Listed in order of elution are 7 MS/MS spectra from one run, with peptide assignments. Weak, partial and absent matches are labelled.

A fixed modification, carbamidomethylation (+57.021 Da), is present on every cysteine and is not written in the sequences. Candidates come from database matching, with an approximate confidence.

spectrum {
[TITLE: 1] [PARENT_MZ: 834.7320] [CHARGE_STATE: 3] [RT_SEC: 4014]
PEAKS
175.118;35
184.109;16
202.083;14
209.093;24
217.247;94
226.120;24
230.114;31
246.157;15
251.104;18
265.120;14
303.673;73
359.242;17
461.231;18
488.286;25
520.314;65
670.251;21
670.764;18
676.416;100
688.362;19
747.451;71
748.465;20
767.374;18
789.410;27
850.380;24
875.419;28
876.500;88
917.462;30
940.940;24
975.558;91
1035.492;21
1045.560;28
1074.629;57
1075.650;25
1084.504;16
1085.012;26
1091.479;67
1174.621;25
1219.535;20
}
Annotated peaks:
175.118 y1 +R
246.157 y2 +A
359.242 y3 +I
488.286 y4 +E
688.362 y6 +AE
789.410 y7 +T
917.462 y8 +Q
1045.560 y9 +K
1174.621 y10 +E
767.374 y14^2
875.419 y16^2 +TD
940.940 y17^2 +M
1084.504 y20^2 +SSL
1085.012 y20^2 isotope
Hits:
1. LGYSSLMTDGSQSEKQTAEEIAR via the M+1 peak (secure)
Formula: C103H169N29O41S
Explained intensity: 25%
Cleavages seen: 13 of 22
From protein: Uncharacterized protein (SMU_1587c, Q8DT11)

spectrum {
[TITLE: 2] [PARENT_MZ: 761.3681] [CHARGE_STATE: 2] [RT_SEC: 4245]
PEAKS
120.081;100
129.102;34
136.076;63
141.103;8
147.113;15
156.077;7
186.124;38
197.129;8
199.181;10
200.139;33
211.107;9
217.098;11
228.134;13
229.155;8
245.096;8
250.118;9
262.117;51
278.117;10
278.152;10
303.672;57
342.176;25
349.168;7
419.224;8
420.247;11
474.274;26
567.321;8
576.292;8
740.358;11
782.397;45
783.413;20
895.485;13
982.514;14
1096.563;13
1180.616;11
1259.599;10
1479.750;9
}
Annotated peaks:
147.113 y1 +K
420.247 y4 +SSV
567.321 y5 +F
782.397 y7 +SQ
895.485 y8 +I
982.514 y9 +S
1096.563 y10 +N
262.117 b2 +FN
129.102 y1-H2O
229.155 y2-NH3
245.096 b2-NH3
120.081 imm F
136.076 imm Y
Hits:
1. FNYNSISQFSSVK via the M+1 peak (probable)
Formula: C69H101N17O22
Explained intensity: 52%
Cleavages seen: 8 of 12
From protein: ABC transporter, permease protein (SMU_2160, Q8DRQ9)

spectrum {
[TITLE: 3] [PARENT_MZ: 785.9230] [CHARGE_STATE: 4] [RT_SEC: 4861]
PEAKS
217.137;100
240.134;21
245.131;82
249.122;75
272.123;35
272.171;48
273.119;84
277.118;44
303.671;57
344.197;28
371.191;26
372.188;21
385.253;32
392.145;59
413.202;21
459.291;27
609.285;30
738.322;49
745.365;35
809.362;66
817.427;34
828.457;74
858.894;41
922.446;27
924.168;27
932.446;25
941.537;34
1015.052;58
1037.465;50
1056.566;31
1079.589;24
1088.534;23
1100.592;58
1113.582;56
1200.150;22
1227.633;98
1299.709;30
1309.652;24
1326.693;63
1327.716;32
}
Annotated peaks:
459.291 y4
1100.592 y10
1299.709 y12 +AK
1015.052 y19^2
1200.150 y22^2 +LEK
1327.716 y25^2 +GVV
273.119 b3 +SGQ
372.188 b4 +V
Hits:
1. SGQVN(+0.98)GVVLEKPIAEGYVAKNDDLAIAQIK (favoured)

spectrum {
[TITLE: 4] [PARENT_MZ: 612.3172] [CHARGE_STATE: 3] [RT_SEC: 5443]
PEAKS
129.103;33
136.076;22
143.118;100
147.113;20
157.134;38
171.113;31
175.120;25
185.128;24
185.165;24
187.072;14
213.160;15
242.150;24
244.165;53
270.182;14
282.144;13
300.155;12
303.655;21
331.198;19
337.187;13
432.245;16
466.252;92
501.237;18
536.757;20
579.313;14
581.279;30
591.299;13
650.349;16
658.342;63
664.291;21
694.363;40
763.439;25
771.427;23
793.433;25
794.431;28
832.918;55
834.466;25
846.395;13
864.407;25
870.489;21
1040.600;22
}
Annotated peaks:
147.113 y1 +K
244.165 y2 +P
331.198 y3 +S
432.245 y4 +T
579.313 y5 +F
650.349 y6 +A
763.439 y7 +L
834.466 y8 +A
832.918 y16^2
171.113 b2 +AV
664.291 b7
864.407 b9 +LS
501.237 b10^2 +H
536.757 b11^2 +A
129.103 y1-H2O
846.395 b9-H2O
143.118 a2
157.134 internal AL-CO
185.128 internal AL
187.072 internal DA
300.155 internal DAL
Hits:
1. AVGDALDLSHALAFTSPK with a sodium ion in place of a proton (+21.982 Da); the site is not settled (probable)
From protein: L-lactate dehydrogenase (ldh, P26283)

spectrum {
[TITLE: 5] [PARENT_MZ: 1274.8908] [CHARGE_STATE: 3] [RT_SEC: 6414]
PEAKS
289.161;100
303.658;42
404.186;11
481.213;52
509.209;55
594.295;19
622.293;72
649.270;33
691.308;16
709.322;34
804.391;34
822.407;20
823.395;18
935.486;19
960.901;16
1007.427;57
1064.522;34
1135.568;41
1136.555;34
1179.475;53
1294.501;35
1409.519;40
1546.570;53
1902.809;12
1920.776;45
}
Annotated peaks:
289.161 y2 +NR
404.186 y3 +D
649.270 y5 +NM
1007.427 y8 +NMI
1179.475 y10 +GD
1294.501 y11 +D
1409.519 y12 +D
1546.570 y13 +H
509.209 b5
622.293 b6 +L
709.322 b7 +S
822.407 b8 +I
935.486 b9 +L
1064.522 b10 +E
1135.568 b11 +A
691.308 b7-H2O
804.391 b8-H2O
481.213 a5
594.295 a6
Hits:
1. AANDHLSILEAWSYNDTPYLHDDGDNMINMDNR via the M+2 peak (uncertain)
2. AANDHLSILEAWSYDDTPYLHDDGDNMINMDNR via the M+1 peak (outside chance)
3. AANDHLSILEAWSYN(+0.98)DTPYLHDDGDNMINMDNR via the M+1 peak (outside chance)

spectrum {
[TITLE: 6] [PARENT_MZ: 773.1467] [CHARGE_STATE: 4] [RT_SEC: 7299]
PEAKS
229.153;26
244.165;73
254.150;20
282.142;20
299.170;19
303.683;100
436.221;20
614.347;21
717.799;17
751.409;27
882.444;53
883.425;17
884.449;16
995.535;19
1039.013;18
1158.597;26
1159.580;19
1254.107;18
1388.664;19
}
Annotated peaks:
244.165 y2 +PK
614.347 y6
751.409 y7 +H
882.444 y8 +M
995.535 y9 +L
1158.597 y10 +Y
299.170 b3 +QGI
282.142 b3-NH3
1039.013 b19-NH3^2
Hits:
1. QGIATLSTVIGCRDDIMVYLMHAGLEPK via the M+1 peak (probable)
Formula: C134H222N36O41S3
Explained intensity: 50%
Cleavages seen: 7 of 27
From protein: DNA polymerase III PolC-type (polC, Q8DWE0)

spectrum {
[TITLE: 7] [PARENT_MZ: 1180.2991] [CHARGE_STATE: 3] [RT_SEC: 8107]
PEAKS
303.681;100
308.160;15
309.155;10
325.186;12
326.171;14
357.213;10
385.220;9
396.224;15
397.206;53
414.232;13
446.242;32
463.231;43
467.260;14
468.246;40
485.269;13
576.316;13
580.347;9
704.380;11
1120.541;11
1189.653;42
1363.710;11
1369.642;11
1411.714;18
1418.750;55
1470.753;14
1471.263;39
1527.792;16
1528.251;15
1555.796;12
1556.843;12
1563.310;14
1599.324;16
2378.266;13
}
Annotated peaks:
463.231 y4
576.316 y5 +I
1189.653 y22^2
1471.263 y27^2
1527.792 y28^2 +I
1563.310 y29^2 +A
414.232 b4
485.269 b5 +A
1411.714 y26-H2O^2
325.186 b3-H2O
326.171 b3-NH3
396.224 b4-H2O
397.206 b4-NH3
467.260 b5-H2O
468.246 b5-NH3
580.347 b6-H2O
357.213 internal TIAA
Hits:
1. QTIAAITDMSQ(+0.98)PLGQAIGNRLEVLEALQIMQGK (outside chance)
2. QTIAAITDMSQPLGQAIGNRLEVLEALQIMQGK via the M+1 peak (outside chance)
Deamidation and a 13C precursor both add about 1 Da.

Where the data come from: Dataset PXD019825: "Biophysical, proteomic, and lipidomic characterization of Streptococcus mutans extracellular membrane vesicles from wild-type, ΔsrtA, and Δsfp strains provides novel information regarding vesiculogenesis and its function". The sample originates from Streptococcus mutans serotype C. Digest: trypsin. Tandem mass spectra were obtained on Q Exactive HF.